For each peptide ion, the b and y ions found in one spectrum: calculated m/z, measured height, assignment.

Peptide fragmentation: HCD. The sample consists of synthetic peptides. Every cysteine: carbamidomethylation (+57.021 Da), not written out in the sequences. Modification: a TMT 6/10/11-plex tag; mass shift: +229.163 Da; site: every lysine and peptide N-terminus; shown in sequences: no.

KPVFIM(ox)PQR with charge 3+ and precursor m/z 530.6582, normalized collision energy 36
(294.22, 10000) "b1++"; (522.35, 7368) "b5++"; (465.81, 6631) "b4++";
(175.12, 4841) "y1"; (392.28, 3789) "b3++"; (587.43, 2947) "b1";
(595.87, 2211) "b6++"; (1003.54, 2000) "y8"; (400.23, 1895) "y3";
(807.42, 842) "y6"; (342.74, 737) "b2++"; (930.62, 737) "b4";
(660.35, 526) "y5"; (1043.70, 526) "b5"; (783.55, 421) "b3";
(547.27, 316) "y4"; (906.49, 316) "y7"; (200.62, 105) "y3++";
(502.27, 105) "y8++"

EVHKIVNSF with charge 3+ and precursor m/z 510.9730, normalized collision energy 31
(476.80, 10000) "b4++"; (533.34, 7598) "b5++"; (582.88, 6401) "b6++";
(639.90, 5200) "b7++"; (298.17, 3601) "b3++"; (166.09, 3401) "y1";
(458.28, 1700) "b2"; (253.12, 1500) "y2"; (683.42, 1100) "b8++";
(359.21, 800) "b1"; (367.16, 300) "y3"; (595.34, 300) "b3";
(936.57, 300) "y6"

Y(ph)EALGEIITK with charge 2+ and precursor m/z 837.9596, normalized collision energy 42
(376.28, 10000) "y1"; (477.32, 7402) "y2"; (602.24, 7300) "b2";
(673.28, 6401) "b3"; (972.43, 5801) "b6"; (473.20, 4900) "b1";
(590.41, 4099) "y3"; (786.36, 3301) "b4"; (843.39, 2600) "b5";
(889.56, 2100) "y6"; (703.49, 2000) "y4"; (1085.51, 2000) "b7";
(832.53, 800) "y5"; (1002.64, 700) "y7"; (1198.60, 700) "b8";
(1073.68, 600) "y8"; (1202.72, 300) "y9"

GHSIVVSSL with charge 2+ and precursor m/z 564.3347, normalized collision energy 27
(362.22, 10000) "b5++"; (411.76, 4800) "b6++"; (723.44, 3301) "b5";
(312.69, 3101) "b4++"; (455.27, 2900) "b7++"; (822.50, 2500) "b6";
(624.37, 2100) "b4"; (219.13, 1801) "y2"; (306.17, 1400) "y3";
(405.23, 700) "y4"; (498.79, 600) "b8++"; (909.54, 600) "b7";
(511.28, 500) "b3"; (132.10, 400) "y1"; (424.25, 200) "b2";
(504.30, 200) "y5"; (421.24, 100) "y8++"

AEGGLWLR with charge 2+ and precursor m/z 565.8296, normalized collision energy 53
(175.12, 10000) "y1"; (544.29, 7500) "b4"; (487.27, 2600) "b3";
(301.21, 2500) "b1"; (430.25, 2000) "b2"; (657.38, 1300) "b5";
(288.20, 900) "y2"; (701.41, 500) "y6"; (474.28, 400) "y3"

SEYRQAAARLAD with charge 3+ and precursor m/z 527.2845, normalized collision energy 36
(567.80, 10000) "y10++"; (446.24, 7178) "b2"; (383.21, 3333) "b4++";
(893.47, 2820) "b5"; (518.27, 2563) "b7++"; (616.34, 2563) "y6";
(687.38, 2307) "y7"; (609.31, 2051) "b3"; (815.44, 2051) "y8";
(447.24, 1794) "b5++"; (134.04, 1025) "y1"; (545.30, 1025) "y5";
(553.79, 1025) "b8++"; (205.08, 769) "y2"; (317.20, 769) "b1";
(474.27, 769) "y4"; (688.39, 769) "b10++"; (482.76, 513) "b6++"

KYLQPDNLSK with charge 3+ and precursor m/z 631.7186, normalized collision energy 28
(496.32, 10000) "b4++"; (602.36, 4897) "b6++"; (902.51, 3674) "y6";
(432.29, 2449) "b3++"; (463.31, 2449) "y2"; (690.43, 2245) "y4";
(451.76, 1837) "y6++"; (659.38, 1837) "b7++"; (715.92, 1021) "b8++";
(991.63, 1021) "b4"; (375.75, 612) "b2++"; (376.28, 612) "y1";
(576.39, 612) "y3"; (805.46, 408) "y5"; (863.58, 408) "b3";
(294.22, 204) "b1++"; (544.85, 204) "b5++"; (587.43, 204) "b1";
(759.44, 204) "b9++"; (1030.57, 204) "y7"

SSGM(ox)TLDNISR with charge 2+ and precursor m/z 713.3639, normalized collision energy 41
(489.28, 10000) "y4"; (175.12, 4387) "y1"; (717.39, 4387) "y6";
(317.20, 1938) "b1"; (461.26, 1327) "b3"; (818.44, 1224) "y7";
(404.23, 1021) "b2"; (262.15, 919) "y2"; (604.30, 816) "y5";
(709.34, 714) "b5"; (375.24, 612) "y3"; (608.29, 510) "b4";
(937.45, 306) "b7"; (1051.49, 306) "b8"; (822.42, 102) "b6"

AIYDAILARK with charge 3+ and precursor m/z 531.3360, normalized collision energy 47
(692.38, 10000) "b4"; (301.21, 6802) "b1"; (376.28, 5200) "y1";
(414.29, 4800) "b2"; (763.42, 3999) "b5"; (450.81, 3401) "y6++";
(577.35, 1700) "b3"; (302.21, 1100) "y3++"; (876.50, 1000) "b6";
(415.29, 900) "y5++"; (900.62, 700) "y6"; (716.50, 500) "y4";
(1015.65, 500) "y7"; (1178.71, 500) "y8"; (358.75, 400) "y4++";
(589.86, 400) "y8++"; (646.40, 400) "y9++"; (508.33, 300) "y7++";
(603.41, 300) "y3"; (266.69, 200) "y2++"; (829.58, 200) "y5";
(989.59, 200) "b7"; (1060.62, 200) "b8"; (532.38, 100) "y2"

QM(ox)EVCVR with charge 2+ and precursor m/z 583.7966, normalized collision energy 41
(175.12, 10000) "y1"; (358.23, 5161) "b1"; (533.29, 4839) "y4";
(634.31, 2581) "b3"; (662.33, 1936) "y5"; (274.19, 1290) "y2";
(733.38, 968) "b4"; (434.22, 645) "y3"; (505.26, 645) "b2";
(893.41, 645) "b5"

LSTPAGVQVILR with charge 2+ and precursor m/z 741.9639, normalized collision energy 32
(343.25, 10000) "b1"; (531.33, 10000) "b3"; (175.12, 5000) "y1";
(430.29, 5000) "b2"; (952.59, 5000) "y9"

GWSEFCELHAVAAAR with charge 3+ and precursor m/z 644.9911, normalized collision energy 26
(348.20, 10000) "y7++"; (558.34, 10000) "y6"; (688.32, 10000) "b9++";
(695.39, 10000) "y7"; (487.30, 5000) "y5"; (689.35, 5000) "b4";
(723.84, 5000) "b10++"; (1125.49, 5000) "b7"; (1238.57, 5000) "b8";
(388.23, 2500) "y4"; (404.74, 2500) "y8++"; (773.37, 2500) "b11++";
(836.41, 2500) "b5"

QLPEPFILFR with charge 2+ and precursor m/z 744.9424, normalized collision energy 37
(358.23, 10000) "b1"; (1018.57, 5498) "y8"; (471.31, 5200) "b2";
(792.48, 4800) "y6"; (697.41, 4600) "b4"; (175.12, 2700) "y1";
(941.53, 2400) "b6"; (1131.66, 1899) "y9"; (1054.61, 900) "b7";
(322.19, 500) "y2"; (435.27, 500) "y3"; (794.46, 500) "b5";
(1167.70, 400) "b8"; (548.36, 300) "y4"; (921.52, 300) "y7";
(568.37, 200) "b3"